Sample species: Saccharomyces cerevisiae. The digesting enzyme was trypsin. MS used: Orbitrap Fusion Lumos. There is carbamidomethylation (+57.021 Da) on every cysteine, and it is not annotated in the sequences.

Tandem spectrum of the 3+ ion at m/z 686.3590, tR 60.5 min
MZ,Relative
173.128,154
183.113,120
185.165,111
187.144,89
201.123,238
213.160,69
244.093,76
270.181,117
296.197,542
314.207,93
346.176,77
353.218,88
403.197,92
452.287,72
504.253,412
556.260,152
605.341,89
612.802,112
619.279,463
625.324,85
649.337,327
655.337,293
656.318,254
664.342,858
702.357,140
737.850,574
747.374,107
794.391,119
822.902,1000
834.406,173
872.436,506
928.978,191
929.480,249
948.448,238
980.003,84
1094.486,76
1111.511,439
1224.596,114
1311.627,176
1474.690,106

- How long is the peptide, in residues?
  It has 20 residues.

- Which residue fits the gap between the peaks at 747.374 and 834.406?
  The gap equals 87.032 and corresponds to serine (S), which has a residue mass of 87.032.

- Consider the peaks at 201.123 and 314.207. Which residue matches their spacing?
  Observed 113.084, residue mass 113.084, matched to leucine or isoleucine (L/I).

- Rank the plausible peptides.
  VTIVGIYSIYNSKN[Deamidated]GAGSGR
Confidence in the match: 99%
Lower-ranked matches: -

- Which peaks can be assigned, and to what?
  822.902 = y16^2+; 737.850 = y14^2+; 296.197 = b3-H2O; 872.436 = y17^2+; 619.279 = y7; 1111.511 = y11; 504.253 = y6; 656.318 = y13^2+; 929.480 = y18^2+ 13C; 948.448 = y10; 201.123 = b2; 928.978 = y18^2+; 1311.627 = y13; 834.406 = y9; 173.128 = a2; 556.260 = y11^2+; 183.113 = b2-H2O; 794.391 = y15^2+; 270.181 = internal IVG; 1224.596 = y12; 612.802 = y12^2+; 185.165 = internal IV-CO; 747.374 = y8; 1474.690 = y14; 314.207 = b3; 1094.486 = y11-NH3; 244.093 = internal N[Deamidated]GA; 452.287 = b5-H2O; 213.160 = internal IV

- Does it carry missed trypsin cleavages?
  n = 1; after K13.